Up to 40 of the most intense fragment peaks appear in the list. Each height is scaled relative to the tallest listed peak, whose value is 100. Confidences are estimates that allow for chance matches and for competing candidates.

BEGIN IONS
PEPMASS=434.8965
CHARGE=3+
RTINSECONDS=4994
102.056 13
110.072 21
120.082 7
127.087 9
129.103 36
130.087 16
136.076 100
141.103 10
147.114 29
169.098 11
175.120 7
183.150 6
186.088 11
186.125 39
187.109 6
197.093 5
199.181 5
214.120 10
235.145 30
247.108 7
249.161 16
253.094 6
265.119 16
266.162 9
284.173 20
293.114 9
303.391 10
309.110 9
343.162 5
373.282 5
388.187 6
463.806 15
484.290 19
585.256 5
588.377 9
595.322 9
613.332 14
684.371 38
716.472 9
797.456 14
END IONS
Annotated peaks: y1 (147.114) | y2 (284.173) | y4 (484.290) | y5 (613.332) | y6 (684.371) | y7 (797.456) | b2 (214.120) | b3 (343.162) | y1-H2O (129.103) | y1-NH3 (130.087) | y2-H2O (266.162) | y5-H2O (595.322) | b2-NH3 (197.093) | a2 (186.125) | int EY-CO (265.119) | int EY (293.114) | imm(E) (102.056) | imm(H) (110.072) | imm(Y) (136.076)
Top hit: NVEYLAESIHK
Certainty: 0.99
Modifications: none
Precursor mass error: +4.7 ppm
Intensity explained: 68%
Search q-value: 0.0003
Neutral mass: 1301.668 Da
Residues whose order the peaks leave open: N1-V2, S8-I9

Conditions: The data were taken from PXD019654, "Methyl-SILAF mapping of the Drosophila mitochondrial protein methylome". Source organism: Drosophila melanogaster. The proteins underwent trypsin digestion. Ion dissociation was performed by HCD.